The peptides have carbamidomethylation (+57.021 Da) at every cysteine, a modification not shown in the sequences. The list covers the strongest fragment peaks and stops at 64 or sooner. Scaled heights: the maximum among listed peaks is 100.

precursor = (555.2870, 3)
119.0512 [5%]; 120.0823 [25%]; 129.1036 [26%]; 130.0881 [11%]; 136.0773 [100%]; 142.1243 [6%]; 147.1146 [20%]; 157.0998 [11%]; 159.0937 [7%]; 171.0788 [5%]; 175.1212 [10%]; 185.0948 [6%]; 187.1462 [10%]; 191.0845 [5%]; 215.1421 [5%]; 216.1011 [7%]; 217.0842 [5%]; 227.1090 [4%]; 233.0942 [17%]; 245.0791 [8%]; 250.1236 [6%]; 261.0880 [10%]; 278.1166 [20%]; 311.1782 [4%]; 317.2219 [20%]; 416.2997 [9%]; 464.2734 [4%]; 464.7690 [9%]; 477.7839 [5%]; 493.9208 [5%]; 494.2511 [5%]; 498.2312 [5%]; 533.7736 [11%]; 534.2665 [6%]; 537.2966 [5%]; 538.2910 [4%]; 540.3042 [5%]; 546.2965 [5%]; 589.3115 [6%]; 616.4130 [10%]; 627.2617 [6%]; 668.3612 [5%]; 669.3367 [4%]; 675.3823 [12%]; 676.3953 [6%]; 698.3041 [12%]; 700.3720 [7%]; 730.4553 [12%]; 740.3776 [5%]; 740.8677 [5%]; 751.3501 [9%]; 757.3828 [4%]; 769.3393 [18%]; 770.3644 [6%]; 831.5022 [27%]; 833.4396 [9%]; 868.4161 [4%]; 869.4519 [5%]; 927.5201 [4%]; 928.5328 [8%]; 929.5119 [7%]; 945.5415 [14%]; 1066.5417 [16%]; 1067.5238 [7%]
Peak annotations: 136.0773 Y immonium, 769.3393 y6, 698.3041 y5, 175.1212 y1, 627.2617 y4, 868.4161 y7
Sequence: LAQQVQQVAAEYCR
Reliability: highly likely, 90%
Modified residues: only the fixed ones | Calculated mass: 1662.8148 Da | Precursor error: +14.6 ppm | Bonds covered: 5 of 13 | Protein match: Probable ATP-dependent RNA helicase DDX5 (DDX5, P17844) | Neutral mass: 1662.839 Da | Specificity: one end was not made by the enzyme

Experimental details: Sample from Homo sapiens. Conditions of this sample: strain: HK-2; material: cells. Peptides were generated by digestion with trypsin. Spectra were acquired by HCD fragmentation; the instrument was Q Exactive.